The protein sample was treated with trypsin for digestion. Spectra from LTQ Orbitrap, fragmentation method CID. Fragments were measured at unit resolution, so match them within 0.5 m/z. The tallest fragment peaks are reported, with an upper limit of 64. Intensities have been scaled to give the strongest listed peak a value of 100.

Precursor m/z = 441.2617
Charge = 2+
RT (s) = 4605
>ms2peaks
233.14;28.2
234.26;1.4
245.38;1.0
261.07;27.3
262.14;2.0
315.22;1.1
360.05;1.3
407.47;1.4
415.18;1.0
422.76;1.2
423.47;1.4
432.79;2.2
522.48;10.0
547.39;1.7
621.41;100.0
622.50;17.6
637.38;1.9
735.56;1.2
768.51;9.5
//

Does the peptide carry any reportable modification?
No reportable modification.

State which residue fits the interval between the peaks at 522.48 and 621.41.
The interval measures 98.93 and matches valine (V), residue mass 99.07.

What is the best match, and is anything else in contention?
LFVDFIK
Probability correct: 0.99

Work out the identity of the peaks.
m/z 522.48: y4
m/z 621.41: y5
m/z 768.51: y6
m/z 261.07: b2
m/z 233.14: a2

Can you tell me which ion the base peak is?
m/z 621.41 is labelled y5, which refers to the last 5 residues (VDFIK), charge 1+.

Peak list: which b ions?
b2.